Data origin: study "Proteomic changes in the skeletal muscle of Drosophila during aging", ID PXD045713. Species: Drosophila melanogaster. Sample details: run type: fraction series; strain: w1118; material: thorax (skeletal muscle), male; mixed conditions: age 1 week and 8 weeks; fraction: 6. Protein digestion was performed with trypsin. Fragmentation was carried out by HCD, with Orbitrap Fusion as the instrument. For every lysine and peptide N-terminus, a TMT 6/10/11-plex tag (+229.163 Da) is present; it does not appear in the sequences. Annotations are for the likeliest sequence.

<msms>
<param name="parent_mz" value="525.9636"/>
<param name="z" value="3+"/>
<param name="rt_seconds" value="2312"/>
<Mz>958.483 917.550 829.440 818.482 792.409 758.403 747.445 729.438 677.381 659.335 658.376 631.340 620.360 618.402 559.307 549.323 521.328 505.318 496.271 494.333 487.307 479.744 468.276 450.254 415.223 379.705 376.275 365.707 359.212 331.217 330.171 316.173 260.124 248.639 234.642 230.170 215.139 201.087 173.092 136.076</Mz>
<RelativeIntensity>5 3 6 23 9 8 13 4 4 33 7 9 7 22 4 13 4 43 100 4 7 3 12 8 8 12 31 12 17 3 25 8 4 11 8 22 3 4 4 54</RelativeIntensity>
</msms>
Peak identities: 496.271: b2, 136.076: immonium Y, 505.318: y2, 659.335: b3, 376.275: y1, 330.171: b3++, 818.482: y5, 618.402: y3, 230.170: cleaved tag, 359.212: b1, 747.445: y4, 379.705: b4++, 468.276: a2, 248.639: b2++, 631.340: a3, 415.223: b5++, 758.403: b4, 487.307: y2-H2O, 829.440: b5, 958.483: b6, 729.438: y4-H2O, 173.092: internal AE-CO, 201.087: internal AE, 331.217: a1, 479.744: b6++, 917.550: y6
Candidate: EHYVAEIEK
Match probability: 0.99
Formula: C66[13C]8H116N14[15N]2O21 | Calculated mass: 1574.8710 Da | Intensity explained: 84% | Bond coverage: 8 of 8 | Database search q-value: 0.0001 | Precursor neutral mass: 1574.869 Da | Order not shown by the fragments: none